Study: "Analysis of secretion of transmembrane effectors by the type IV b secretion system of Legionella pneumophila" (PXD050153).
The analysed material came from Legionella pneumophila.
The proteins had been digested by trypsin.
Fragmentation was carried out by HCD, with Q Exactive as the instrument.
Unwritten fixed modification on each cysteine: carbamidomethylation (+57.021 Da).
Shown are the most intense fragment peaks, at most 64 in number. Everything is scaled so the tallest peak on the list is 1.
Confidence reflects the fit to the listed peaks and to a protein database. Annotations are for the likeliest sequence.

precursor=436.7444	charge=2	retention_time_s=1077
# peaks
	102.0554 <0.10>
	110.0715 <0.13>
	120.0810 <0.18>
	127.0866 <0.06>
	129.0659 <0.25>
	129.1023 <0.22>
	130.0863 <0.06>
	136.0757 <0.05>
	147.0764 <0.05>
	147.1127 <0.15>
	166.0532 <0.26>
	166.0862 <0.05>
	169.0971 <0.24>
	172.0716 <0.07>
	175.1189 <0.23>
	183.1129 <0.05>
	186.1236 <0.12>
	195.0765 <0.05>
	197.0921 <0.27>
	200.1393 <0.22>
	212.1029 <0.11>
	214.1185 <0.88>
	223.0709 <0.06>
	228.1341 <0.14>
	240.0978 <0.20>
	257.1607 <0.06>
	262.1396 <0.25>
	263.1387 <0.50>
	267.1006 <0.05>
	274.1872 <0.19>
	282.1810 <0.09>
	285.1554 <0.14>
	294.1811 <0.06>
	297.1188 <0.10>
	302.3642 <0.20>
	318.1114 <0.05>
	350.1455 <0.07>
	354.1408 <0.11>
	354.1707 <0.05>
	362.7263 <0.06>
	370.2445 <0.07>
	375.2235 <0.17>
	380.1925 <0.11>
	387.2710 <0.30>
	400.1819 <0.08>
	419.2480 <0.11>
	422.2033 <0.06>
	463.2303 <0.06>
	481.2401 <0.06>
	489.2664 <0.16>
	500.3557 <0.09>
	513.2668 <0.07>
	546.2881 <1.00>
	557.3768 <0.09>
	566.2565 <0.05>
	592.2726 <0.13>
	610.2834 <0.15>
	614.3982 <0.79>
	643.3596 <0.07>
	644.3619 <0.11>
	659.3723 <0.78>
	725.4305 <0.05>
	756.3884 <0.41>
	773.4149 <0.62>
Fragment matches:
ion	m/z
y1	147.1127
y2	262.1396
y3	375.2235
y4	489.2664
y5	546.2881
y6	659.3723
y7	773.4149
b2	214.1185
y1-H2O	129.1023
y1-NH3	130.0863
y7-NH3	756.3884
b2-NH3	197.0921
b5-NH3	481.2401
a2	186.1236
GN internal	172.0716
NI-CO internal	200.1393
NI internal	228.1341
NIG internal	285.1554
GNLD internal	400.1819
Peptide call: VNIGNLDK (secure)
PTMs: none
Chemical formula: C37H65N11O13
Calculated monoisotopic mass: 871.4763 Da
Matched intensity: 49%
Bond coverage: 7 of 7
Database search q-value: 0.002
Peptide ends: one end was not made by the enzyme
Residues whose order the peaks leave open: none